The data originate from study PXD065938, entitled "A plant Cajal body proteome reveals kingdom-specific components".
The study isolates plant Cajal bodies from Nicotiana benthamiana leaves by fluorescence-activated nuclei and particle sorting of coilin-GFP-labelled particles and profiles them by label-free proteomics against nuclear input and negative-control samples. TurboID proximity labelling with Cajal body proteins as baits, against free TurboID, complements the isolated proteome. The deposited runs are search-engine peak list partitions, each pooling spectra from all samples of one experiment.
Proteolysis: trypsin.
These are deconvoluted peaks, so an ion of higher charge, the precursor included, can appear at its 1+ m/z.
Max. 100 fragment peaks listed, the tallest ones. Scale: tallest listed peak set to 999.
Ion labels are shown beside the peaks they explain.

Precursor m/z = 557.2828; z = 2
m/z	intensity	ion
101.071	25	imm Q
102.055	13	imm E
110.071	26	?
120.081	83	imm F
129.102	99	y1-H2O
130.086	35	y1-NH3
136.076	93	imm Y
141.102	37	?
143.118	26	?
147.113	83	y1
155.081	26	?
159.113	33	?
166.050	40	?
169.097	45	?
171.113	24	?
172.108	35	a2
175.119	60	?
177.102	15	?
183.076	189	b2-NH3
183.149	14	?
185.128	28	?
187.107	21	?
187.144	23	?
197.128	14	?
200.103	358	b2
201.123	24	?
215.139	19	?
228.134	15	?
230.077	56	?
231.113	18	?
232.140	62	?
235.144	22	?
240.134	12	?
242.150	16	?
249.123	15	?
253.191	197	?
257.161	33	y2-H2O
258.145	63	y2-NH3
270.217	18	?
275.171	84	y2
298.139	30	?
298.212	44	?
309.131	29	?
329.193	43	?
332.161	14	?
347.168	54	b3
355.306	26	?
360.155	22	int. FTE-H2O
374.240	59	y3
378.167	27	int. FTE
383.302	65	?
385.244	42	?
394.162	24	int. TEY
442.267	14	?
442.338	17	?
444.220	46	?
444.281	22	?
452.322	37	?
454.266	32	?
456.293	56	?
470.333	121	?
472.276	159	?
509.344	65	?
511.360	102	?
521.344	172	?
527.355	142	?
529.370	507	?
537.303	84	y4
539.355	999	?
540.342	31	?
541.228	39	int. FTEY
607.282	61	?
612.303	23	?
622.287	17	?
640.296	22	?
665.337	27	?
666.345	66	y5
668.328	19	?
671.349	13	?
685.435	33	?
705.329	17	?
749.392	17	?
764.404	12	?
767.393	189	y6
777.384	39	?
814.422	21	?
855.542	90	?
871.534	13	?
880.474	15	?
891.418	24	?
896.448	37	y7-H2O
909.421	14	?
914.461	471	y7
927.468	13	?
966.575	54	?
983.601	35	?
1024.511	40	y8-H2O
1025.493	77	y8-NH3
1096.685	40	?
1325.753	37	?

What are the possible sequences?
AQFTEYVQK - almost certain, 99%

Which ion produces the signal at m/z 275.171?
For m/z 275.171, the assignment is y2: the last 2 residues (QK), charge 1+.

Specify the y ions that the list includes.
y1, y2, y3, y4, y5, y6 and y7.

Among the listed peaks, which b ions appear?
b2 and b3.

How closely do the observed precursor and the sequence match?
Error +0.7 ppm vs. calculated m/z 557.2824.